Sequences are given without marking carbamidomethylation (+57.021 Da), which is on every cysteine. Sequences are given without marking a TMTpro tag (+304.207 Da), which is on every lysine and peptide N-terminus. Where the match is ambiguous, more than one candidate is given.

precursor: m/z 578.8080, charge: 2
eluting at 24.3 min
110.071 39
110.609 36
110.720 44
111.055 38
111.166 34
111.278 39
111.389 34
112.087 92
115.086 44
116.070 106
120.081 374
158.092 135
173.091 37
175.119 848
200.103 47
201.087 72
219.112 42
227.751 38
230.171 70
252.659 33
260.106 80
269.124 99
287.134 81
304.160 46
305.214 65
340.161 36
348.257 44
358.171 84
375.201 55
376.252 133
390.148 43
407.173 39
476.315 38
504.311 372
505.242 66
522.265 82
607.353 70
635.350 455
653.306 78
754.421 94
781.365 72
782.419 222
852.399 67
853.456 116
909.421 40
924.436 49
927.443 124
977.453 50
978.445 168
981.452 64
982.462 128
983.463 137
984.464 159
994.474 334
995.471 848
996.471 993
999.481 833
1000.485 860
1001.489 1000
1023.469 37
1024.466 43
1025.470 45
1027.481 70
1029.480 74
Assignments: 175.119 = y1; 635.350 = b3; 120.081 = F immonium; 504.311 = b2; 782.419 = b4; 158.092 = y1-17; 376.252 = b1; 853.456 = b5; 754.421 = a4; 112.087 = R-17 immonium; 358.171 = y3-17; 522.265 = y4; 287.134 = y2-17; 653.306 = y5; 781.365 = y6; 607.353 = a3; 505.242 = y4-17; 305.214 = cleaved tag; 375.201 = y3; 304.160 = y2; 348.257 = a1; 407.173 = internal QMF; 476.315 = a2
Likeliest peptide: AQMFAER
Estimated confidence: very high
Molecular formula: C44[13C]7H82N12[15N]2O14S | Precursor error: -1.4 ppm | Intensity explained: 34% | Cleavages seen: 6 of 6 | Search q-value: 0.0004 | Species: Homo sapiens | Precursor neutral mass: 1155.601 Da

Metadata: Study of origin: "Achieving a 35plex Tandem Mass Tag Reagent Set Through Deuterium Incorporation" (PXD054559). The biological material was derived from Homo sapiens. Recorded for this sample: material: cells. Cleaved with trypsin. Tandem mass spectra were obtained by HCD.